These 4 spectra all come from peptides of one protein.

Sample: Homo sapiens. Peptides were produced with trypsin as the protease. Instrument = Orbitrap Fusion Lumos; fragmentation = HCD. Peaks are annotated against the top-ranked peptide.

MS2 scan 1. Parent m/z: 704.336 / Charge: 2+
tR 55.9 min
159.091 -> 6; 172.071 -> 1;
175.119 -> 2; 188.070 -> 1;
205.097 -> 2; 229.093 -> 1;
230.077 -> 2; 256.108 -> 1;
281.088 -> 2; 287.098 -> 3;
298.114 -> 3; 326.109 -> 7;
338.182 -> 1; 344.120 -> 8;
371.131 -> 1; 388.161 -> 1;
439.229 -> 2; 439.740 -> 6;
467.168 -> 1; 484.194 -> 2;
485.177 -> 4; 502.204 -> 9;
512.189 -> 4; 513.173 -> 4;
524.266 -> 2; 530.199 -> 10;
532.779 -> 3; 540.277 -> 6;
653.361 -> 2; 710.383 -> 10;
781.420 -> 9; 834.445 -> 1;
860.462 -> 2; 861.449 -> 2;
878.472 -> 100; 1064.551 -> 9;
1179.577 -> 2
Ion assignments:
- 175.119: y1
- 338.182: y2
- 439.229: y3
- 540.277: y4
- 653.361: y5
- 710.383: y6
- 781.420: y7
- 878.472: y8
- 439.740: y8^2
- 1064.551: y9
- 532.779: y9^2
- 1179.577: y10
- 172.071: b3
- 229.093: b4
- 344.120: b5
- 530.199: b6
- 860.462: y8-18
- 861.449: y8-17
- 524.266: y9-17^2
- 326.109: b5-18
- 512.189: b6-18
- 502.204: a6
- 230.077: int. GGD
- 287.098: int. GGGD
- 159.091: imm(W)
Ranking:
* GGGGDWPAGLTTYR	99%

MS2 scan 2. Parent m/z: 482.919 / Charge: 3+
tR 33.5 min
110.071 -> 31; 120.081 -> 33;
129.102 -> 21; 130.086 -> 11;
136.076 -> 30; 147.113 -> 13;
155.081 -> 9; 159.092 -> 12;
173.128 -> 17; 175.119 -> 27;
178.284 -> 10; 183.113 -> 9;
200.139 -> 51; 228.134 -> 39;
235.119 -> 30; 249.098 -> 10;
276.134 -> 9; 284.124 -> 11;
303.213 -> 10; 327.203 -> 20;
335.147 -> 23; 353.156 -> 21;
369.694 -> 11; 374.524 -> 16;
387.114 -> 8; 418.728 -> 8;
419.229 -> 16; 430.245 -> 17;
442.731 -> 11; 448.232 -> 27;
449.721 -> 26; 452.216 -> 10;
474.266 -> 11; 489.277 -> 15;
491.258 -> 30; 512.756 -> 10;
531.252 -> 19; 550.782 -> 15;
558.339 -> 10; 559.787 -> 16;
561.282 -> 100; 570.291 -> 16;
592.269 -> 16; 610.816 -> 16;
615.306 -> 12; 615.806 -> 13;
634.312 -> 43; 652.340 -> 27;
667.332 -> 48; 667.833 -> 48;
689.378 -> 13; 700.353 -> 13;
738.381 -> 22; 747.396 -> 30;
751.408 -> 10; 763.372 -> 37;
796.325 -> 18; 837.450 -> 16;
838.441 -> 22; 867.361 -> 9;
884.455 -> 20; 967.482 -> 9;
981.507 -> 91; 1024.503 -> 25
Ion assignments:
- 175.119: y1
- 335.147: y2
- 448.232: y3
- 634.312: y4
- 747.396: y5
- 884.455: y6
- 442.731: y6^2
- 981.507: y7
- 491.258: y7^2
- 559.787: y8^2
- 667.332: y10^2
- 700.353: b6
- 615.306: y9-17^2
- 183.113: b2-18
- 173.128: a2
- 353.156: int. SQH
- 110.071: imm(H)
- 159.092: imm(W)
- 615.806: y9-17^2 iso1
- 667.833: y10^2 iso1
Ranking:
* LSQHPHLWLC[Carbamidomethyl]R	99%

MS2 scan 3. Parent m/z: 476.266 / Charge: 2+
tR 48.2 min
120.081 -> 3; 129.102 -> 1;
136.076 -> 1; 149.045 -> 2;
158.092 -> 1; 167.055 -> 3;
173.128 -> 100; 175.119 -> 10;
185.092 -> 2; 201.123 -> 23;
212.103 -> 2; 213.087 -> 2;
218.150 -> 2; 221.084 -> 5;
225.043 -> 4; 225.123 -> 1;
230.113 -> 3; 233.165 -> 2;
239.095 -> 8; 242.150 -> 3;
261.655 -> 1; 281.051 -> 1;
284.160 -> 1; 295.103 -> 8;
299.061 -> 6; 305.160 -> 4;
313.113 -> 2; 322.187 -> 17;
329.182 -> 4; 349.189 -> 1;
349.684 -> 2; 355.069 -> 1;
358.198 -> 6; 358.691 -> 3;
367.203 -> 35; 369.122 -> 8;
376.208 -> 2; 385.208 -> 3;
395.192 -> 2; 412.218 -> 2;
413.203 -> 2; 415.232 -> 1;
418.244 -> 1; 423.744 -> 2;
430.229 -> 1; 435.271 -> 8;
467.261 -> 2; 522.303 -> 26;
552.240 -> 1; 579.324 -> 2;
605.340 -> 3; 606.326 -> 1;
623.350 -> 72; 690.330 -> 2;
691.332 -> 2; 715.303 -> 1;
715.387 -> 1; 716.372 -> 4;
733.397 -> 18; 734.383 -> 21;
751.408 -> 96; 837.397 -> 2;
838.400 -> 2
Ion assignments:
- 175.119: y1
- 322.187: y2
- 435.271: y3
- 522.303: y4
- 261.655: y4^2
- 623.350: y5
- 751.408: y6
- 376.208: y6^2
- 201.123: b2
- 329.182: b3
- 430.229: b4
- 158.092: y1-17
- 305.160: y2-17
- 418.244: y3-17
- 605.340: y5-18
- 606.326: y5-17
- 733.397: y6-18
- 734.383: y6-17
- 367.203: y6-18^2
- 423.744: y7-18^2
- 412.218: b4-18
- 413.203: b4-17
- 173.128: a2
- 467.261: p-18^2
- 212.103: int. QT-18
- 230.113: int. QT
- 242.150: int. LQ
- 120.081: imm(F)
Ranking:
* SLQTSLFR	99%

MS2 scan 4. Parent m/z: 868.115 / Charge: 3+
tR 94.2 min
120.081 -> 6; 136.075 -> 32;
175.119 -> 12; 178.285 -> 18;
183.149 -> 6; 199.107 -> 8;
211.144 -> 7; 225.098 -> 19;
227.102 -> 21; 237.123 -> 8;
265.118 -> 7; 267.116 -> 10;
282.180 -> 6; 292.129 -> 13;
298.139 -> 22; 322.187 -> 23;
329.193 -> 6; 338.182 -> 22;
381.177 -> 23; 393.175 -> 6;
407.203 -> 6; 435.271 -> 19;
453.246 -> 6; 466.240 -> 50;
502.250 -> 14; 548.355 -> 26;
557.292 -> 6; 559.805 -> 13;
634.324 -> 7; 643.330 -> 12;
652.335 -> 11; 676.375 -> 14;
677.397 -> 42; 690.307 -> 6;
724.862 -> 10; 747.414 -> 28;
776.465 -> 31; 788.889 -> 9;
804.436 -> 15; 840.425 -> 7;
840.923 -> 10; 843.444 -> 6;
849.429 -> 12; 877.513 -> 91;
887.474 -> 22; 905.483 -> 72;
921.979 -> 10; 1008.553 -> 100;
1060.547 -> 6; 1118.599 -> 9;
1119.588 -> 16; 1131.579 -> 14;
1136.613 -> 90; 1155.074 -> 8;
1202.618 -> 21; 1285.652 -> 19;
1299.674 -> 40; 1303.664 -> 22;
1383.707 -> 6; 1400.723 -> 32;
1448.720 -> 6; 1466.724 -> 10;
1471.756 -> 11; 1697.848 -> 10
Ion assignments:
- 175.119: y1
- 322.187: y2
- 435.271: y3
- 548.355: y4
- 677.397: y5
- 776.465: y6
- 877.513: y7
- 1008.553: y8
- 1136.613: y9
- 1299.674: y10
- 1400.723: y11
- 1471.756: y12
- 1697.848: y14
- 849.429: y14^2
- 225.098: b2
- 338.182: b3
- 466.240: b4
- 676.375: b6
- 747.414: b7
- 804.436: b8
- 905.483: b9
- 453.246: b9^2
- 1131.579: b11
- 1202.618: b12
- 1303.664: b13
- 652.335: b13^2
- 1466.724: b14
- 1118.599: y9-18
- 1119.588: y9-17
- 559.805: y9-18^2
- 1383.707: y11-17
- 840.425: y14-18^2
- 840.923: y14-17^2
- 1060.547: y19-17^2
- 887.474: b9-18
- 557.292: b11-18^2
- 1285.652: b13-18
- 643.330: b13-18^2
- 1448.720: b14-18
- 724.862: b14-18^2
- 788.889: b15-18^2
- 183.149: int. PL-28
- 199.107: int. TP
- 211.144: int. PL
- 227.102: int. PE
- 237.123: int. TY-28
- 265.118: int. TY
- 282.180: int. PLA
- 292.129: int. YQ
- 298.139: int. PEA
- 393.175: int. TYQ
- 690.307: int. PEATYQ
- 120.081: imm(F)
- 136.075: imm(Y)
Ranking:
* SHLQPLAGTPEATYQMTVELLFR	99%

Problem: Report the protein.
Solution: Two pore channel protein 2 (TPCN2, Q8NHX9).

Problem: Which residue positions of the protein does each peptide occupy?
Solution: GGGGDWPAGLTTYR (17-30), SLQTSLFR (322-329), SHLQPLAGTPEATYQMTVELLFR (705-727), LSQHPHLWLCR (742-752).

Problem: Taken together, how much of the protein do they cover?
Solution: Out of 752 residues, 56; that is 7%.